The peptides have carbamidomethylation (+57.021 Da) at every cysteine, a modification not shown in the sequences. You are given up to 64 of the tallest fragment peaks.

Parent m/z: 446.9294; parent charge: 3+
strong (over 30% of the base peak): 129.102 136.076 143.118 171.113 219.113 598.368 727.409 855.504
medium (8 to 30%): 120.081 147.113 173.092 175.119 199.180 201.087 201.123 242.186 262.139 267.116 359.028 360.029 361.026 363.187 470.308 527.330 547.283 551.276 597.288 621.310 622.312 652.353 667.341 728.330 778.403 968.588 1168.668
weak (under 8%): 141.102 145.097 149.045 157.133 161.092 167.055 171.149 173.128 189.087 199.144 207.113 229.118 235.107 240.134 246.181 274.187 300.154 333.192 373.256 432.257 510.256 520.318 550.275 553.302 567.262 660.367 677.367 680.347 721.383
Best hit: AVEALKEAGPVVR (confidence 99%)
Elemental formula: C59H103N17O18
Error: -0.2 ppm
Cleavages seen: 11 of 12
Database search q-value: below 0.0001
Protein match: Disks large homolog 3 (Dlg3, Q62936)
Taxon: Rattus norvegicus
Observed mass: 1337.766 Da
Assigned peaks:
143.118 a2
171.113 b2
175.119 y1
274.187 y2
300.154 b3
373.256 y3
470.308 y4
520.318 y10^2
527.330 y5
598.368 y6
727.409 y7
855.504 y8
968.588 y9
1168.668 y11
Probably mixed in: YMSFTDK/2 at m/z 446.20, with y1 147.113, y2 262.139, y3 363.187, y4 510.256, y5 597.288, y6 728.330

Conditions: Biological source: Rattus norvegicus. Experimental condition: strain: Brown Norway; material: visual cortex; treatment: orchiectomy. Proteins were digested with trypsin. Source instrument: Orbitrap Exploris 480.